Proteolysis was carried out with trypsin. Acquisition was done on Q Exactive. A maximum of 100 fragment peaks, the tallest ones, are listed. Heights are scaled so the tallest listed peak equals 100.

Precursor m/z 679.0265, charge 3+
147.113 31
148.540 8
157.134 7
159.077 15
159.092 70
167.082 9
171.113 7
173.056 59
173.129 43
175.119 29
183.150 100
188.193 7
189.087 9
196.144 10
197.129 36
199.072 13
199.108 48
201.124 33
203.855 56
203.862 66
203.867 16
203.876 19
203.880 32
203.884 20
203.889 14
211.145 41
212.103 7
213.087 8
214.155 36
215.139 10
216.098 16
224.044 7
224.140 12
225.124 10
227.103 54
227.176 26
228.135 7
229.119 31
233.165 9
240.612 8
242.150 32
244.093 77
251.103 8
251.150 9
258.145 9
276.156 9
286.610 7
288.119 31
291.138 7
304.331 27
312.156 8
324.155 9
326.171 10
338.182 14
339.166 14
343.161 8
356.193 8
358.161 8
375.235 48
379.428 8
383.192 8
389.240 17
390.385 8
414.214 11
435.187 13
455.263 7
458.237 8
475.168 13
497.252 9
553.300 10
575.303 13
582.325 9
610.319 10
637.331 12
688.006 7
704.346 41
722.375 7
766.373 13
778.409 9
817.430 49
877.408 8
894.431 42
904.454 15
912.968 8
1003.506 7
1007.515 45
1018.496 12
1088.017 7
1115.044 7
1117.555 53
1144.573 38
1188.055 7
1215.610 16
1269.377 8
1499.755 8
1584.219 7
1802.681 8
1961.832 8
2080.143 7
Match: LPPEVGNLAHLQEFDISR [near certain, 99%]
Mods: none | Formula: C91H143N25O28 | Calculated mass: 2034.0534 Da | Error: +2.1 ppm | Share of listed intensity explained: 24% | Neutral mass: 2034.058 Da | Order not shown by the fragments: L1-P2, P3-V5, G6-L8, F14-D15, I16-S17
Fragment assignments: 183.150 a2, 375.235 y3, 1007.515 y8, 894.431 y7, 211.145 b2, 1144.573 y9, 175.119 y1, 1215.610 y10, 904.454 y16-NH3++, 766.373 y6, 637.331 y5, 610.319 internal-PEVGNL, 326.171 internal-PEV, 324.155 internal-PPE, 1499.755 y13, 912.968 y16++, 383.192 internal-PEVG, 877.408 y7-NH3, 356.193 internal-GNLA